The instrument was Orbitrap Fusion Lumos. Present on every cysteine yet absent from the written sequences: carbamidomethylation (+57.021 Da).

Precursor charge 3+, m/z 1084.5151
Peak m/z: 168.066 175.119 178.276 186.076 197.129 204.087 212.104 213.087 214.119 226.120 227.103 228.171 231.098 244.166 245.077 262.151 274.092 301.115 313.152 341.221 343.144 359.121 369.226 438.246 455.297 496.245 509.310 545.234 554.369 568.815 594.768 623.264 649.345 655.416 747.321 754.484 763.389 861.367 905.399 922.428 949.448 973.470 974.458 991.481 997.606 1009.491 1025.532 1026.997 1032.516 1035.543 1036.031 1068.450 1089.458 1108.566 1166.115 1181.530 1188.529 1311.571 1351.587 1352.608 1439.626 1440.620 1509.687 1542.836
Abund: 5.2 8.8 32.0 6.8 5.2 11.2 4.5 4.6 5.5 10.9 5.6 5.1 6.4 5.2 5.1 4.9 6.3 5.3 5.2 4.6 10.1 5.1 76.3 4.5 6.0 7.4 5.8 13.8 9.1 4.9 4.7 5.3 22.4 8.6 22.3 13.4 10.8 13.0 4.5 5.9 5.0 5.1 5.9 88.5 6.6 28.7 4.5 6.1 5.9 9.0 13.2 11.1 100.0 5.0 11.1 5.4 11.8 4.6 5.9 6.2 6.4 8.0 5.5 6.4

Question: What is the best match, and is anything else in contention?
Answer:
  VKNVLTVGSVSSEELDENYVPMNPNS[Phospho]PPR - very strong

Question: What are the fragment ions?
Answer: 175.119 [y1], 369.226 [y3], 747.321 [y6], 861.367 [y7], 1089.458 [y9], 545.234 [y9^2], 1188.529 [y10], 594.768 [y10^2], 1351.587 [y11], 228.171 [b2], 554.369 [b5], 655.416 [b6], 754.484 [b7], 997.606 [b10], 1542.836 [b15], 1032.516 [b19^2], 438.246 [y4-98], 649.345 [y6-98], 763.389 [y7-98], 991.481 [y9-98], 496.245 [y9-98^2], 197.129 [int VP], 212.104 [int NP], 214.119 [int NV], 245.077 [int DE], 343.144 [int PMN], 359.121 [int DEN], 455.297 [int KNVL], 1352.608 [y11+i]